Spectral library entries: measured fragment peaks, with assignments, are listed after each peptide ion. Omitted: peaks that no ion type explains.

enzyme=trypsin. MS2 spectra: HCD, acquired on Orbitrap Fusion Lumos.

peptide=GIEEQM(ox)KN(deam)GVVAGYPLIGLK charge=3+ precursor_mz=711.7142
<pre>
171.112, 383 b2
183.149, 140 internal-PL-28
211.144, 201 internal-PL
228.134, 82 internal-VAG
241.082, 58 internal-EE-18
243.134, 59 internal-IE
244.129, 78 internal-KN(deam)
259.092, 74 internal-EE
276.137, 102 internal-M(ox)K
292.129, 59 internal-AGY
300.155, 106 b3
317.218, 371 y3
318.145, 79 internal-GYP
320.722, 78 y6^2
324.228, 67 internal-PLI
381.250, 146 internal-PLIG
389.182, 99 internal-AGYP
400.219, 105 internal-KN(deam)GV
429.199, 61 b4
430.302, 270 y4
431.229, 71 internal-GYPL
494.334, 92 internal-PLIGL
640.439, 999 y6
704.292, 70 b6
803.503, 148 y7
832.388, 57 b7
860.524, 767 y8
931.561, 805 y9
940.441, 56 b9-64
1004.439, 248 b9
1030.630, 228 y10
1039.506, 135 b10-64
1075.503, 75 a10
1085.497, 61 b10-18
1103.503, 314 b10
1301.744, 59 y13
</pre>
Certainty: 95%

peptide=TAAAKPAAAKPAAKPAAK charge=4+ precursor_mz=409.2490
<pre>
145.097, 999 y3^2
147.113, 256 y1
173.092, 353 b2
200.139, 393 y2-18
218.150, 101 y2
226.118, 52 b3-18
240.134, 500 internal-PAA
244.129, 75 b3
271.176, 60 y3-18
297.192, 53 internal-AKP
311.171, 296 internal-PAAA
368.229, 240 y4-18
377.235, 260 y8^2
386.240, 425 y4
397.911, 62 y13^3
439.267, 241 internal-PAAAK
514.335, 70 y5
585.371, 58 y6
596.363, 200 y13^2
656.408, 78 y7
753.461, 452 y8
</pre>
Certainty: 99%